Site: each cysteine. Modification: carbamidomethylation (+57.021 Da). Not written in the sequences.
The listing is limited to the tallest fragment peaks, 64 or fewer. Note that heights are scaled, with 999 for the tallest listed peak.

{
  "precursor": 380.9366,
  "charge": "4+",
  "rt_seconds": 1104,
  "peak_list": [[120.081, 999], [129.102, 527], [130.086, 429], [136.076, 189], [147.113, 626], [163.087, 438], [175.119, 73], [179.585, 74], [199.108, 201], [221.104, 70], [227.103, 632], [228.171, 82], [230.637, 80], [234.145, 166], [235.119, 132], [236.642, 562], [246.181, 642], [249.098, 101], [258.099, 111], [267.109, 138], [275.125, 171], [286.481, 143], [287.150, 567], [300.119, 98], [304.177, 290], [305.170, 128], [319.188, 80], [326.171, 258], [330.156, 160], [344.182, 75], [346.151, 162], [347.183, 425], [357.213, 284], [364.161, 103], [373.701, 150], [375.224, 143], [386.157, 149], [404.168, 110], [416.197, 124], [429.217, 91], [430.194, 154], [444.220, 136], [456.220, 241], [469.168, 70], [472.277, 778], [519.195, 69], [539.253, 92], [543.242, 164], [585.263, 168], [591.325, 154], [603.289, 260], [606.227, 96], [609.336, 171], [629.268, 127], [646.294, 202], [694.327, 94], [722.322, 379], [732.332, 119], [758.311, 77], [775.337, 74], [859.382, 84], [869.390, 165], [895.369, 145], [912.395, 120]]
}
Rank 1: (carb)-FRPSDEHHPEVK 99%
PTMs: carbamylation on the N-terminus
Molecular formula: C66H97N21O21
Monoisotopic mass: 1519.7168 Da
Mass error: +0.3 ppm
Source protein: Phospholysine phosphohistidine inorganic pyrophosphate phosphatase (LHPP, Q9H008)
Location: 238-249
Explained peaks: 120.08 = imm(F), 129.10 = y1-H2O, 130.09 = y1-NH3, 147.11 = y1, 163.09 = a1, 199.11 = int(PE-CO), 227.10 = int(PE), 228.17 = y2-H2O, 235.12 = int(HP), 236.64 = y4++, 246.18 = y2, 249.10 = int(EH-H2O), 267.11 = int(EH), 275.13 = int(HH), 300.12 = int(PSD), 305.17 = y5++, 319.19 = a2, 326.17 = int(PEV), 330.16 = b2-NH3, 346.15 = int(HPE-H2O), 347.18 = b2, 357.21 = y3-H2O, 364.16 = int(HPE), 373.70 = y6++, 375.22 = y3, 386.16 = int(EHH-H2O), 404.17 = int(EHH), 429.22 = y7-H2O++, 444.22 = y11+++, 456.22 = int(RPSD), 469.17 = int(SDEH), 472.28 = y4, 519.20 = int(DEHH), 539.25 = y9++, 591.33 = y5-H2O, 609.34 = y5, 629.27 = b5-NH3, 646.29 = b5, 758.31 = b6-NH3, 775.34 = b6, 895.37 = b7-NH3, 912.40 = b7

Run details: The sample was obtained from Homo sapiens. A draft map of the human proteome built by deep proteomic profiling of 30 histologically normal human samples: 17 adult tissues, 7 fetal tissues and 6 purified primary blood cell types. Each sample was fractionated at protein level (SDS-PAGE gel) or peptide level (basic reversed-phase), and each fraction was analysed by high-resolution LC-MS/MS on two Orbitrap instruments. Conditions of this sample: clinical group: histologically normal; time: adult; material: CD4+ T cells; extract: basic reversed-phase peptide fractionation; method: basic reversed-phase fractionation, LTQ Orbitrap Elite; fraction: 11. Enzymatic digestion was performed using trypsin. Note that fragmentation was by HCD.